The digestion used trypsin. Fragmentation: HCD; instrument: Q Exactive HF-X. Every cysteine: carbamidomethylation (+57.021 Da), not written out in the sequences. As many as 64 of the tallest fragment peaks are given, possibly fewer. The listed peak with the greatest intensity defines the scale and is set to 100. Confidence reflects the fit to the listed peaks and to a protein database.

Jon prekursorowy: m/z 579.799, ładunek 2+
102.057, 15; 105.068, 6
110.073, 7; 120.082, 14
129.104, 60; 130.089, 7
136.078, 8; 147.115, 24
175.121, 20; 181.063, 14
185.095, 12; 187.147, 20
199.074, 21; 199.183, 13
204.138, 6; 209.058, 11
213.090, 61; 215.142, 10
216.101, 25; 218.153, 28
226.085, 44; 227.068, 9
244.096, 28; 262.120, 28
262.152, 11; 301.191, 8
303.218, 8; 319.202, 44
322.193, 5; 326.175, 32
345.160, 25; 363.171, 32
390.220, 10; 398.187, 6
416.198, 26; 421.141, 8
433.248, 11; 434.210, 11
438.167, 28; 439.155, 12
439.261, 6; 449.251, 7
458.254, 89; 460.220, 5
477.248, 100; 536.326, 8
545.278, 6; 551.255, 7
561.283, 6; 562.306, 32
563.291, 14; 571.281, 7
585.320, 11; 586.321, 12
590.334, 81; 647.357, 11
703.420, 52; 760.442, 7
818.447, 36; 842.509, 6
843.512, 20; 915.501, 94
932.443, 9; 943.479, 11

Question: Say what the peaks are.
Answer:
y1 +R 175.121
y2 +S 262.152
y4 +SQ 477.248
y5 +L 590.334
y6 +L 703.420
y7 +D 818.447
y8 +P 915.501
y8 2+ 458.254
b2 +EN 244.096
y4-NH3 460.220
y8-H2O 2+ 449.251
b2-H2O 226.085
b2-NH3 227.068
b4-H2O 438.167
b4-NH3 439.155
b5-H2O 551.255
a1 102.057
a2 216.101
precursor-NH3 2+ 571.281
int. PD-CO 185.095
int. PD 213.090
int. PDL 326.175
int. PDLL 439.261

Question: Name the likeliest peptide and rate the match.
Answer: ENPDLLSQSR
Confidence: 85%
Alternative assignments: ENPDILSQSR (15%)